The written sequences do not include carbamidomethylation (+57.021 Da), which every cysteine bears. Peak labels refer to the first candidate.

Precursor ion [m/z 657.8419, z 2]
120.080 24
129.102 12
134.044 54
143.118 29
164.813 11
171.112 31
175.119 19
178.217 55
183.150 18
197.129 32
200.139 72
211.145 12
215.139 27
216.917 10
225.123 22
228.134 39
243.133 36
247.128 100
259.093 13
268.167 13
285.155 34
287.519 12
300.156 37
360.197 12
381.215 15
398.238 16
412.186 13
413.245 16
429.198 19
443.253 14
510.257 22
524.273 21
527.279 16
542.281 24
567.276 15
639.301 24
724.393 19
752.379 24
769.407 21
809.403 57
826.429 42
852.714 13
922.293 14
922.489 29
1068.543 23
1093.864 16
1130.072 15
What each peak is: 134.04 [y1 +D] | 247.13 [y2 +L] | 228.13 [b2 +NL] | 285.16 [b3 +G] | 398.24 [b4 +L] | 527.28 [b5 +E] | 769.41 [b7 +EL] | 826.43 [b8 +G] | 1068.54 [b10 +IE] | 381.22 [b4-NH3] | 510.26 [b5-NH3] | 639.30 [b6-NH3] | 752.38 [b7-NH3] | 809.40 [b8-NH3] | 922.49 [b9-NH3] | 200.14 [a2] | 143.12 [int(LG-CO)] | 171.11 [int(LG)] | 215.14 [int(LE-CO)] | 225.12 [int(LE-H2O)] | 243.13 [int(LE)] | 259.09 [int(EE)] | 300.16 [int(GLE)] | 429.20 [int(GLEE)]
Putative IDs:
1. NLGLEELGIELD, very high, 99%
Modified residues: none | Chemical formula: C57H95N13O22 | Calculated mass: 1313.6715 Da | Precursor mass error: -1.7 ppm | Intensity explained: 66% | Backbone bonds with an ion: 8 of 11 | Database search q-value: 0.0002 | From protein: Dihydrolipoyl dehydrogenase, mitochondrial (DLD, P09622) | Location: 321-332 | Protein's organism: Homo sapiens

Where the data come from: Taxon: Homo sapiens. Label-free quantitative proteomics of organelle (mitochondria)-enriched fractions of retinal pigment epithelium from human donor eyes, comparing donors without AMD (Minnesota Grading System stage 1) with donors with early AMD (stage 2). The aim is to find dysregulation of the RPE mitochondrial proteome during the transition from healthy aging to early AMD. The sample: material: retinal pigment epithelium, organelle-enriched fraction; clinical group: no AMD (Minnesota Grading System stage 1). The digest was prepared with trypsin. The instrument used was Orbitrap Fusion Lumos.